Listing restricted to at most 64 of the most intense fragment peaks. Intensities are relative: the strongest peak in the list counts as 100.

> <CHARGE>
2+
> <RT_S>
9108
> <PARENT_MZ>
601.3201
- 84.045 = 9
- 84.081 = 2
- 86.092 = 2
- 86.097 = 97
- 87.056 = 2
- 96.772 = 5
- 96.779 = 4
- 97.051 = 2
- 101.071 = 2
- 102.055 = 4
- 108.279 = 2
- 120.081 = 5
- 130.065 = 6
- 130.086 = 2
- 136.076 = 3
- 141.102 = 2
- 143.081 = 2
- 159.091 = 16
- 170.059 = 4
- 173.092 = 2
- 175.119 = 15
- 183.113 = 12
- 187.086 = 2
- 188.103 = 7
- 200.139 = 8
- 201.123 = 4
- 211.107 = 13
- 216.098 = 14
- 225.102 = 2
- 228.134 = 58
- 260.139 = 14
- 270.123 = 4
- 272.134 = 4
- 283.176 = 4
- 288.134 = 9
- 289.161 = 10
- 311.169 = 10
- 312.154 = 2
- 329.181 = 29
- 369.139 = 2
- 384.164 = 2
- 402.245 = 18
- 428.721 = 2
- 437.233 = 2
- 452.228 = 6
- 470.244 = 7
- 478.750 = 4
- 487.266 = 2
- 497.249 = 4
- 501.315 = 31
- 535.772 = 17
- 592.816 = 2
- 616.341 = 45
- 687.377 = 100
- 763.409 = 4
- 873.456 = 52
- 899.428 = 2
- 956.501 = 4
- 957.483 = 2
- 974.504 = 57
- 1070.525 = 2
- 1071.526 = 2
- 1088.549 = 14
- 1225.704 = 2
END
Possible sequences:
- LNTWADVLNR (60%)
- INTWADVLNR (35%)
These differ only by I and L, which have the same mass.
Explained peaks (top candidate):
mz,ion
175.119,y1
289.161,y2
402.245,y3
501.315,y4
616.341,y5
687.377,y6
873.456,y7
437.233,y7++
974.504,y8
1088.549,y9
228.134,b2
329.181,b3
272.134,y2-NH3
428.721,y7-NH3++
956.501,y8-H2O
957.483,y8-NH3
478.750,y8-H2O++
1071.526,y9-NH3
535.772,y9-H2O++
211.107,b2-NH3
311.169,b3-H2O
312.154,b3-NH3
497.249,b4-H2O
200.139,a2
188.103,int. NT-CO
216.098,int. NT
260.139,int. TW-CO
270.123,int. TW-H2O
288.134,int. TW
86.097,immonium L/I
87.056,immonium N
159.091,immonium W

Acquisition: Sample details: organism: Synechococcus; treatment: cyanophage infection. Proteolytic enzyme: trypsin. The mass spectrometer used was Q Exactive, with HCD as the fragmentation method.